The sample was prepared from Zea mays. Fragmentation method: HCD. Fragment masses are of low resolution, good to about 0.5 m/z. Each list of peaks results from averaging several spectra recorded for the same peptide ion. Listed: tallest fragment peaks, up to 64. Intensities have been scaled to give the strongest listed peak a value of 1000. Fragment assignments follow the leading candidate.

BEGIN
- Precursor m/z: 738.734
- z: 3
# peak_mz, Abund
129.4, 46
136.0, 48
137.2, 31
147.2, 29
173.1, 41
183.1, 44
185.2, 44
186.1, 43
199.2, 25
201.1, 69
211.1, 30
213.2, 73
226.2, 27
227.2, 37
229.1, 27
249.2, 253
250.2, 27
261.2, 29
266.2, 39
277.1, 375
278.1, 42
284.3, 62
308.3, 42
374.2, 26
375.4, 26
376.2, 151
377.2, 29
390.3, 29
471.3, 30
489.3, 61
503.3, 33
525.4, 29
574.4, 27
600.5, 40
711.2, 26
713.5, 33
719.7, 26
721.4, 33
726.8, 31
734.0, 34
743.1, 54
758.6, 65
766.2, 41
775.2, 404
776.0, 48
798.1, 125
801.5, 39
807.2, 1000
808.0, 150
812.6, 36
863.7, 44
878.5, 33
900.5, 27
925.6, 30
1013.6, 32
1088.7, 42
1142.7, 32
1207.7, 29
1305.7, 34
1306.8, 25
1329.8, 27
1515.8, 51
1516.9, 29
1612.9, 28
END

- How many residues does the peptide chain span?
  The peptide is 18 residues long.

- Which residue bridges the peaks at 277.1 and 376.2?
  With a residue mass of 99.1, valine (V) matches the gap of 99.1.

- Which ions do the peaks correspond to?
  147.2 y1; 284.3 y2; 525.4 y4; 801.5 y6; 900.5 y7; 1013.6 y8; 1142.7 y9; 1305.7 y10; 1515.8 y12; 758.6 y12^2+; 1612.9 y13; 807.2 y13^2+; 863.7 y14^2+; 277.1 b2; 376.2 b3; 489.3 b4; 266.2 y2-H2O; 798.1 y13-H2O^2+; 471.3 b4-H2O; 249.2 a2; 574.4 a5; 377.2 b3 isotope; 1306.8 y10 isotope; 1516.9 y12 isotope

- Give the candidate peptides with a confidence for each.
    FEVLLPPLYELVM[+15.9949]EIQHK, probability 99%